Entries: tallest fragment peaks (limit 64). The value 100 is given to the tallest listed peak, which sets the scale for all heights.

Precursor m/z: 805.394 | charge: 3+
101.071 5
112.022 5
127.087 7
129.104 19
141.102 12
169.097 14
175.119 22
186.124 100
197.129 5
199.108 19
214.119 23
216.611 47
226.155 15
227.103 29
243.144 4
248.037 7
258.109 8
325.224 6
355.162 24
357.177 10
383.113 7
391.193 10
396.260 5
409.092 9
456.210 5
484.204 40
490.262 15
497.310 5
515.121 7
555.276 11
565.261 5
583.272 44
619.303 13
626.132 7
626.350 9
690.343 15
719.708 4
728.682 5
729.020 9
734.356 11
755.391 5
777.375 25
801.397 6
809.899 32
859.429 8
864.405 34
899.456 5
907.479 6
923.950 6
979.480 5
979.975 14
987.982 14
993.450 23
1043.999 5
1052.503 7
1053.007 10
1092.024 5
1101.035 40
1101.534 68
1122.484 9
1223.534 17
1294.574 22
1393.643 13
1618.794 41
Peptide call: NVPEQEVPKVATEESSAEVTDR, almost certain
Mods: none
Formula: C100H164N28O41
Monoisotopic mass: 2413.1609 Da
Explained intensity: 79%
Protein match: Dehydrin ERD14 (ERD14, P42763)
Location: 7-28
Protein's organism: Arabidopsis thaliana
Neutral mass: 2413.160 Da
Order not fixed by the main ion series: N1-V2, P8-K9, T20-D21
Fragment assignments: 101.07 [Q immonium], 175.12 [y1], 186.12 [a2], 197.13 [internal VP], 199.11 [internal PE-CO], 214.12 [b2], 226.16 [internal PK], 227.10 [internal PE], 258.11 [internal EQ], 325.22 [internal VPK], 355.16 [internal PEQ], 357.18 [internal QEV], 391.19 [y3], 396.26 [internal PKVA], 484.20 [internal PEQE], 490.26 [y4], 497.31 [internal PKVAT], 583.27 [internal PEQEV], 619.30 [y5], 626.35 [internal PKVATE], 690.34 [y6], 734.36 [y20(3+)], 777.38 [y7], 809.90 [y15(2+)], 859.43 [y16(2+)], 864.41 [y8], 923.95 [y17(2+)], 979.48 [y18-NH3(2+)], 987.98 [y18(2+)], 993.45 [y9], 1044.00 [y19-NH3(2+)], 1052.50 [y19(2+)], 1053.01 [y19(2+) 13C], 1092.02 [y20-H2O(2+)], 1101.04 [y20(2+)], 1101.53 [y20(2+) 13C], 1122.48 [y10], 1223.53 [y11], 1294.57 [y12], 1393.64 [y13], 1618.79 [y15]

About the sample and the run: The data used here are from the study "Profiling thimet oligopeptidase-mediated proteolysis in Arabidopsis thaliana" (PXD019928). This one is from Arabidopsis thaliana. The sample: strain: Col-0; material: leaf (rosette); genotype: wild type; time: 6 weeks; extract: TCA/acetone extract, SCX peptide enrichment. Peptides were produced with trypsin as the protease. Acquired on Q Exactive HF-X.